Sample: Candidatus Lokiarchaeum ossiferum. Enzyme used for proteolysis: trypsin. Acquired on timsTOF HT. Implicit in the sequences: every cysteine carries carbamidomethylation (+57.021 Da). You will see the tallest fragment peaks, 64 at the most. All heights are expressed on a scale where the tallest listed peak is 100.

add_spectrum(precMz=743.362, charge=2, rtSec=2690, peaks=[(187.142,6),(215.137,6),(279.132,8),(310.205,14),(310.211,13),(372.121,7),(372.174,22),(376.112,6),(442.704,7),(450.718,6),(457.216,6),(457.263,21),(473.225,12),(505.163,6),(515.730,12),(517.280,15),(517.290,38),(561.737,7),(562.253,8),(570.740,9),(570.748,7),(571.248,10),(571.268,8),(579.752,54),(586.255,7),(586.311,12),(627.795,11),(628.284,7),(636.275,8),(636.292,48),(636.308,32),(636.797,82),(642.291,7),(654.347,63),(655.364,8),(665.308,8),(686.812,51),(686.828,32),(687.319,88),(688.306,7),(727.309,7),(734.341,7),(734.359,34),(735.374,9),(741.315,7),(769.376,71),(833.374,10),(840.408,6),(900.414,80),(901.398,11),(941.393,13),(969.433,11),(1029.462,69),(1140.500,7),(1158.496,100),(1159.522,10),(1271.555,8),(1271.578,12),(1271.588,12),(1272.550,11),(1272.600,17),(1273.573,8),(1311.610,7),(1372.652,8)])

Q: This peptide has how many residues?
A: The peptide is 12 residues long.

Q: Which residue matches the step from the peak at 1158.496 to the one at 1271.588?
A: The two peaks differ by 113.092; this matches leucine or isoleucine (L/I), residue mass 113.084.

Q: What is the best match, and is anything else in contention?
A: ITIEEMDHWGVR
Probability: 0.99

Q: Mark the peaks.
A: a2 = 187.142 | b2 = 215.137 | b3-H2O = 310.211 | internal-IEE = 372.174 | y7++ = 450.718 | b4 = 457.263 | internal-TIEE = 473.225 | internal-EEMD = 505.163 | y4 = 517.290 | y9-H2O++ = 570.748 | y9-NH3++ = 571.248 | y9++ = 579.752 | b5 = 586.311 | y10++ = 636.292 | y5 = 654.347 | y11++ = 686.812 | precursor-H2O++ = 734.359 | y6 = 769.376 | y7 = 900.414 | b8 = 969.433 | y8 = 1029.462 | y9-H2O = 1140.500 | y9 = 1158.496 | y10 = 1271.588 | y10 isotope = 1272.600 | b11 = 1311.610 | y11 = 1372.652

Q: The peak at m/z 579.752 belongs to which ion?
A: That's y9++ at m/z 579.752, in other words the last 9 residues (EEMDHWGVR), charge 2+.

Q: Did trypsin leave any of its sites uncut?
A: No missed sites.

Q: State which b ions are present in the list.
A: b2, b4, b5, b8 and b11.